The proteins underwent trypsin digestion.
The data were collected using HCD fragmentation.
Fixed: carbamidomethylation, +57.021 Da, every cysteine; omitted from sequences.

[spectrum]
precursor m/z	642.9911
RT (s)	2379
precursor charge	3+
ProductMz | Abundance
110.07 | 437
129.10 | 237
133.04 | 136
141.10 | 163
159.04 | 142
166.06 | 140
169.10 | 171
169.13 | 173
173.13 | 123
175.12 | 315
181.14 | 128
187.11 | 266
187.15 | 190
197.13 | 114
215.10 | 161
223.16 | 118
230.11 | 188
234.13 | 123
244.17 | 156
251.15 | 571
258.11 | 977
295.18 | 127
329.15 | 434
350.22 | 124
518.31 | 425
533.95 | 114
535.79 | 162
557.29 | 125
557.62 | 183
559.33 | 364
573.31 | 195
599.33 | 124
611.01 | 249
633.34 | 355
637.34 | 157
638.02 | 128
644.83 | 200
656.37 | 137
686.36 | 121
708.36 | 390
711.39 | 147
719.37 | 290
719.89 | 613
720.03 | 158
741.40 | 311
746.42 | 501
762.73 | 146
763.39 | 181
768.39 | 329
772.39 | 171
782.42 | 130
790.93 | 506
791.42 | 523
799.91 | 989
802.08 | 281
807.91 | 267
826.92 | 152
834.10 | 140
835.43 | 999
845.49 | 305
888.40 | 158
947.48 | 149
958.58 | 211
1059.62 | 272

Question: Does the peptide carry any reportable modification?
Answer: Yes, the peptide has carbamylation on the N-terminus.

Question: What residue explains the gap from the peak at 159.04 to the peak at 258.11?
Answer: A difference of 99.07 is observed; it matches valine (V), residue mass 99.07.

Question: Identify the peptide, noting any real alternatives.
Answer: [Carbamyl]-DVACGANHTLVLDSQKR (0.99)

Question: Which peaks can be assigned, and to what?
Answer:
110.07	H immonium
133.04	C(cam) immonium
159.04	b1
175.12	y1
230.11	a2
258.11	b2
329.15	b3
518.31	y4
557.29	y15 3+
557.62	y15 3+ isotope
633.34	y5
719.89	y13 2+
746.42	y6
799.91	y14 2+
826.92	y15-NH3 2+
835.43	y15 2+
845.49	y7
958.58	y8
1059.62	y9